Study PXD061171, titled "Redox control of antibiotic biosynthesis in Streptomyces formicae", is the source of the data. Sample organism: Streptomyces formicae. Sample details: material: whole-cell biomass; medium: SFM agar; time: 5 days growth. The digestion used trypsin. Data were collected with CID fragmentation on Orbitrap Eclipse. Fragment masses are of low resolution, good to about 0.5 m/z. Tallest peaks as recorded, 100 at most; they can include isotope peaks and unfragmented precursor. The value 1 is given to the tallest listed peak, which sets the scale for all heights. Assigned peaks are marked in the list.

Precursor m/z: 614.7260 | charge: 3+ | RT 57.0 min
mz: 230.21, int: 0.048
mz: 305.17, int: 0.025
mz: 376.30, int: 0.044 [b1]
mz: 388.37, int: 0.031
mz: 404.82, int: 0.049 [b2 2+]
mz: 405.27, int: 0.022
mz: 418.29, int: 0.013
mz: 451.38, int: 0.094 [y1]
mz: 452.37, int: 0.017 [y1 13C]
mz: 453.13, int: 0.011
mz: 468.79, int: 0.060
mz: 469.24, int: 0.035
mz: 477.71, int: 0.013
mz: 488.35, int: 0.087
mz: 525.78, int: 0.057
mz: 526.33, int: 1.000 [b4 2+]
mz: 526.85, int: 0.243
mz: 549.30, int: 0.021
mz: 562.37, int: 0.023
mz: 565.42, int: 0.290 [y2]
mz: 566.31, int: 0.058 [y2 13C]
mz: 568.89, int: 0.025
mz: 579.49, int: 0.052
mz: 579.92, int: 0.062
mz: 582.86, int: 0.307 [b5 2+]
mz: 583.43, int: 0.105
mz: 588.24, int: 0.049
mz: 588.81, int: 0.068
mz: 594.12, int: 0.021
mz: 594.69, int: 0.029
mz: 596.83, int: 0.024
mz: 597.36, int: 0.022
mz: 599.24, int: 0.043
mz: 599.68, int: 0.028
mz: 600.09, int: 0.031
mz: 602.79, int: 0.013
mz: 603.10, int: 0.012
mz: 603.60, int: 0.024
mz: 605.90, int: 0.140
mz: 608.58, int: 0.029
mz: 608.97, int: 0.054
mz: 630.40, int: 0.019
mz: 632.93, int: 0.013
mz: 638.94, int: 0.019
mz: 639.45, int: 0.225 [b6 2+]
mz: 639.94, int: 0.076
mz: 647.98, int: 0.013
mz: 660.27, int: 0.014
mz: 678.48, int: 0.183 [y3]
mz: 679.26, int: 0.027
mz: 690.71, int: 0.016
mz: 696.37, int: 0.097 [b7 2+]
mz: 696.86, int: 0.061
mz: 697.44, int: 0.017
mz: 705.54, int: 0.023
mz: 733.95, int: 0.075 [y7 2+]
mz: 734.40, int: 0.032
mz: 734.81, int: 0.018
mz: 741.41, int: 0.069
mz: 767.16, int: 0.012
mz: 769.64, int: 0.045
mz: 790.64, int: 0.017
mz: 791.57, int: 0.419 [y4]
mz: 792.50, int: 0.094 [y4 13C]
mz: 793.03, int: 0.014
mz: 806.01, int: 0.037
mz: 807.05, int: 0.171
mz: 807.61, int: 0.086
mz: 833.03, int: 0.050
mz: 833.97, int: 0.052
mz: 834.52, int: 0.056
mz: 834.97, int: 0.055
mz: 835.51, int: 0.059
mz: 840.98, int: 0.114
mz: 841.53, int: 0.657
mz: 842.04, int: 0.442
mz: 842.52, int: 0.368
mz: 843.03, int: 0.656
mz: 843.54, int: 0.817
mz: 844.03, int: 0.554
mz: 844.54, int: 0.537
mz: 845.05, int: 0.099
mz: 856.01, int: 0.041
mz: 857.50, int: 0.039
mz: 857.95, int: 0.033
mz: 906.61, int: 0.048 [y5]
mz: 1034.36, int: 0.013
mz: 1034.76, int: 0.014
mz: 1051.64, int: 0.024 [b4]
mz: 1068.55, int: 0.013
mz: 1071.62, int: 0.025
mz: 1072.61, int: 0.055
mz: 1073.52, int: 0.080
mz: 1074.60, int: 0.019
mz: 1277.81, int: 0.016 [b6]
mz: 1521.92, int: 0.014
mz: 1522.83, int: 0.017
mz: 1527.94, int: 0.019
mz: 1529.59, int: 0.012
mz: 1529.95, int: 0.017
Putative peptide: (tmtpro)-AK(tmtpro)QDIINK(tmtpro), probability 0.99
Monoisotopic mass: 1841.1556 Da | Matched intensity: 30% | Precursor neutral mass: 1841.156 Da | Order not shown by the fragments: none